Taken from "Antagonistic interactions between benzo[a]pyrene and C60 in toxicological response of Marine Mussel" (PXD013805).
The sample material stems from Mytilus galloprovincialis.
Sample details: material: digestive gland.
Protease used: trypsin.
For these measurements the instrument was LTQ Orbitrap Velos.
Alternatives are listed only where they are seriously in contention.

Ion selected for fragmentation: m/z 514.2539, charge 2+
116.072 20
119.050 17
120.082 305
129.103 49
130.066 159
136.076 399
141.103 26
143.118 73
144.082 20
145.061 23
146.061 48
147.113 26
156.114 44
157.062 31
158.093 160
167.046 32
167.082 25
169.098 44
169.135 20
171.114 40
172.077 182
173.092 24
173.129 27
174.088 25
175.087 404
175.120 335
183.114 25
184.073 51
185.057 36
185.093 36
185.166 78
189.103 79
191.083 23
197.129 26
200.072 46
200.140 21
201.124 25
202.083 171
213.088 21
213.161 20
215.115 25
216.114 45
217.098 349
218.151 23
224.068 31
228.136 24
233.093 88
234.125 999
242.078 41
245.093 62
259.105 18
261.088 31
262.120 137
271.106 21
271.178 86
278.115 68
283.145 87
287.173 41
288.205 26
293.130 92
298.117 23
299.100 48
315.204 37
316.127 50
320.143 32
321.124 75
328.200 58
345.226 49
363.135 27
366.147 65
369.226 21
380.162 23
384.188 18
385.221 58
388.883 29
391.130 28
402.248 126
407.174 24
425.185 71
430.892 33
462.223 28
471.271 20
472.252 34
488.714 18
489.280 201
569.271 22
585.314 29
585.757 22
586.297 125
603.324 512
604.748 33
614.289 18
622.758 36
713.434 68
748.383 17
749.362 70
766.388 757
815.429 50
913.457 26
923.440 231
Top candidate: NFYNSGGLR - 99%
Modifications: none | Elemental formula: C45H66N14O14 | Calculated mass: 1026.4883 Da | Precursor error: +4.8 ppm | Intensity explained: 60% | Cleavages seen: 8 of 8 | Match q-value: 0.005 | Source protein: Trans-1,2-dihydrobenzene-1,2-diol dehydrogenase (MGAL_10B091397, A0A8B6GTY8) | Protein positions: 284-292 | Organism: Mytilus galloprovincialis
Peak identities:
| m/z | ion |
|---|---|
| 175.120 | y1 |
| 288.205 | y2 |
| 345.226 | y3 |
| 402.248 | y4 |
| 489.280 | y5 |
| 603.324 | y6 |
| 766.388 | y7 |
| 913.457 | y8 |
| 262.120 | b2 |
| 425.185 | b3 |
| 158.093 | y1-NH3 |
| 271.178 | y2-NH3 |
| 328.200 | y3-NH3 |
| 385.221 | y4-NH3 |
| 471.271 | y5-H2O |
| 472.252 | y5-NH3 |
| 585.314 | y6-H2O |
| 586.297 | y6-NH3 |
| 748.383 | y7-H2O |
| 749.362 | y7-NH3 |
| 245.093 | b2-NH3 |
| 407.174 | b3-H2O |
| 234.125 | a2 |
| 143.118 | int(GL-CO) |
| 145.061 | int(SG) |
| 171.114 | int(GL) |
| 174.088 | int(NS-CO) |
| 184.073 | int(NS-H2O) |
| 202.083 | int(NS) |
| 228.136 | int(GGL) |
| 259.105 | int(NSG) |
| 278.115 | int(YN) |
| 316.127 | int(NSGG) |
| 120.082 | F immonium |
| 136.076 | Y immonium |